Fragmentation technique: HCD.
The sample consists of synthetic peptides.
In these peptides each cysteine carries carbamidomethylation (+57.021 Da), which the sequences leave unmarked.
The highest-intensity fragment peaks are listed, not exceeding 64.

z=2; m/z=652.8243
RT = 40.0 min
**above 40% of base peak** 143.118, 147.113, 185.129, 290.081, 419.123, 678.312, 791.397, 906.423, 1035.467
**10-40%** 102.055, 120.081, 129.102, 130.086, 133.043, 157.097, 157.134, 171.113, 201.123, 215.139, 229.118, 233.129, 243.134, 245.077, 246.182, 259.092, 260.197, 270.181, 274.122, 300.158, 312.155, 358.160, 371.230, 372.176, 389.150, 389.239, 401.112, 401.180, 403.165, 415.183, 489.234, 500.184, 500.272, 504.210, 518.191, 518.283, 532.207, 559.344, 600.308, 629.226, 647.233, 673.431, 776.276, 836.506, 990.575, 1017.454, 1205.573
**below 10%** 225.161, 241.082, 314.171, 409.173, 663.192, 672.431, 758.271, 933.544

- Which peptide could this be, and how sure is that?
  VGIEDICEEIK
Confidence: confident

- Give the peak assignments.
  [(419.123, "CEE internal"), (1035.467, "y8"), (678.312, "y5"), (906.423, "y7"), (143.118, "GI-CO internal"), (791.397, "y6"), (147.113, "y1"), (290.081, "CE internal"), (260.197, "y2"), (1205.573, "y10"), (129.102, "a2"), (518.283, "y4"), (371.230, "y3-H2O"), (532.207, "ICEE internal"), (157.097, "b2"), (171.113, "GI internal"), (259.092, "EE internal"), (358.160, "IED internal"), (130.086, "y1-NH3"), (215.139, "IE-CO internal"), (1017.454, "y8-H2O"), (389.239, "y3"), (243.134, "IE internal"), (415.183, "GIED internal"), (518.191, "EDIC internal"), (245.077, "ED internal"), (389.150, "DIC internal"), (270.181, "b3"), (133.043, "imm. C(cam)"), (229.118, "DI internal"), (201.123, "DI-CO internal"), (500.272, "y4-H2O"), (102.055, "imm. E"), (403.165, "ICE internal"), (401.112, "CEE-H2O internal"), (372.176, "EEI internal"), (274.122, "IC internal"), (300.158, "GIE internal"), (241.082, "EE-H2O internal")]